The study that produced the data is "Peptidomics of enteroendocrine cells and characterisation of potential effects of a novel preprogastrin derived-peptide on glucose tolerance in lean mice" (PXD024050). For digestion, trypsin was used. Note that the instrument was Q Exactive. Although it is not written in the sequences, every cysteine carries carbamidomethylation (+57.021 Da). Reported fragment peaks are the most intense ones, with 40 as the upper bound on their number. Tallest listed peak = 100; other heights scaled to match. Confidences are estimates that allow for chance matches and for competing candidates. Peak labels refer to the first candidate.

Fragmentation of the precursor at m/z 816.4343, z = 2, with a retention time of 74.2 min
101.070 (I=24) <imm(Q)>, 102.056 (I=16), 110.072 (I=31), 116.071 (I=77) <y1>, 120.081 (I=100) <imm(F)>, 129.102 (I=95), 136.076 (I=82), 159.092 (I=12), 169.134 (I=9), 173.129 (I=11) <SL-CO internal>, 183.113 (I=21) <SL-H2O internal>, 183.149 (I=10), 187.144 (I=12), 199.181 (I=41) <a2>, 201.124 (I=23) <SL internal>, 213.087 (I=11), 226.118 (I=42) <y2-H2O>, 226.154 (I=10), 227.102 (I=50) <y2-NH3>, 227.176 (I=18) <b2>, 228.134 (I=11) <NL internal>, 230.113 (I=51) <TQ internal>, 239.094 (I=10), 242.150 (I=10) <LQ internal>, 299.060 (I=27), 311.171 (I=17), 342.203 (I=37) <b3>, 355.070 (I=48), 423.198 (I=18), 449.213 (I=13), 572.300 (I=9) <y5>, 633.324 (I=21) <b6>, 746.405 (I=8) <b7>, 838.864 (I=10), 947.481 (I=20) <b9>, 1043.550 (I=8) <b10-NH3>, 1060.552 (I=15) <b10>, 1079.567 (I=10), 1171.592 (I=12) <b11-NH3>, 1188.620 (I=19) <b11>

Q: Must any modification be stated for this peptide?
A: No reportable modification.

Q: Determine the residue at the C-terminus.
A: Proline (P)

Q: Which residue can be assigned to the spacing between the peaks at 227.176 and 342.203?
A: They sit 115.027 apart, and that matches aspartate (D) (residue mass 115.027).

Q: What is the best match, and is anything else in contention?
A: LLDFGSLSNLQVTQP
Confidence in the match: near certain, 99%

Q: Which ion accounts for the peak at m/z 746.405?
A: At m/z 746.405: b7, corresponding to the first 7 residues (LLDFGSL), charge 1+.

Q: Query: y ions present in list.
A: y1 and y5.